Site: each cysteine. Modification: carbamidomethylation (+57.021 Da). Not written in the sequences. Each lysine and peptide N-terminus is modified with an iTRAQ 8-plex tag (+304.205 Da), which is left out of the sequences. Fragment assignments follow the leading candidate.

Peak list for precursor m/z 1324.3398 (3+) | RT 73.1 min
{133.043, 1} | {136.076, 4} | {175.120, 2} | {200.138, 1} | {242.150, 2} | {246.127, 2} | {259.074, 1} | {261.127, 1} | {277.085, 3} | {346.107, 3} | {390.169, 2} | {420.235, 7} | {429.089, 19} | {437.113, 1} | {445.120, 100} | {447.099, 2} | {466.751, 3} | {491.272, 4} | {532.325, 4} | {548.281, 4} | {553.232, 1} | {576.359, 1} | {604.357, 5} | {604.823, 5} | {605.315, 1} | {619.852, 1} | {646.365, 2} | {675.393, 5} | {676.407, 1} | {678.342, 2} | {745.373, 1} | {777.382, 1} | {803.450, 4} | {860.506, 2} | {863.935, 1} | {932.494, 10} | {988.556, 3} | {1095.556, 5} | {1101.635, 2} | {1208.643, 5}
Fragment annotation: y1 (175.120), y4 (532.325), y5 (646.365), y7 (860.506), y8 (988.556), y9 (1101.635), y10 2+ (619.852), y14 2+ (863.935), b1 (420.235), b2 (491.272), b3 (604.357), b4 (675.393), b5 (803.450), b6 (932.494), b7 (1095.556), b8 (1208.643), a3 (576.359), int(LM(ox)E) (390.169), int(M(ox)EC) (437.113), int(EYLM(ox)) (553.232), C(cam) immonium (133.043), Y immonium (136.076), b4 13C (676.407)
Assignment: DALAQEYLM(ox)ECIIQVFPDEFHLQTLNPFLR
Confidence in the match: 99%
Molecular formula: C174[13C]7H276N43[15N]O52S2
Error: +0.6 ppm
Bond coverage: 16 of 29
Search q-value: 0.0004
Protein: Vacuolar protein sorting-associated protein 35 (Vps35, A0A8I6AI89)
Location: 255-284

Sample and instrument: The sample was taken from Rattus rattus. Experimental condition: material: INS-1E insulinoma cells; strain: INS-1E. Protease for the digest: trypsin. Instrument: LTQ Orbitrap Velos, HCD.